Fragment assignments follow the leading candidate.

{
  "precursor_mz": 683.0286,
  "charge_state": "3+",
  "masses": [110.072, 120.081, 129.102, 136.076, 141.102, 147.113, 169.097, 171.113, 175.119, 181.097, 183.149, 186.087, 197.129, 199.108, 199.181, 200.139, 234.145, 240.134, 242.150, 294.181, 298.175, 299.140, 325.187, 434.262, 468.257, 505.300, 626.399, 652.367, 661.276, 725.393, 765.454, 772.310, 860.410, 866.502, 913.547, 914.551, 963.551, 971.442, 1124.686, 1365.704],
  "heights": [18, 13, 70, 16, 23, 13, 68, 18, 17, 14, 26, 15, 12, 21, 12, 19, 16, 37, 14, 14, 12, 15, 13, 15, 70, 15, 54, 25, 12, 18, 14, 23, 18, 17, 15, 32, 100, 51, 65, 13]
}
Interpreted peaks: y9 = 963.551; y1-H2O = 129.102; b10 = 971.442; y6 = 652.367; b2 = 200.139; y8 = 866.502; y2 = 234.145; y5 = 505.300; y4 = 434.262; y7 = 765.454; y1 = 147.113; imm(F) = 120.081
Proposed peptides:
1. AKPEGSSEGQIPTLFASISK (very strong)
Theoretical neutral mass: 2046.0633 Da
Error: +0.3 ppm
Matched intensity: 35%
Backbone bonds with an ion: 10 of 19
Protein match: Hydroxysteroid dehydrogenase-like protein 2 (LOC118264668, A0A9R0F2W3)
Location: 291-310
Species: Spodoptera frugiperda
Measured neutral mass: 2046.064 Da

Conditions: Species in the dataset: Spodoptera frugiperda and Trichoplusia ni. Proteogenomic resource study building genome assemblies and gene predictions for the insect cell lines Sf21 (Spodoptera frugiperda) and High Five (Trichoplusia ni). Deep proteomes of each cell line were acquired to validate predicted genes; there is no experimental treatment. The sample: strain: Sf21; material: cells; extract: tryptic peptides, high pH reversed-phase prefractionated; method: MaxQuant Andromeda peak list, HCD FTMS. Protease for the digest: trypsin. Charge deconvolution was applied to those fragments whose charge was readable.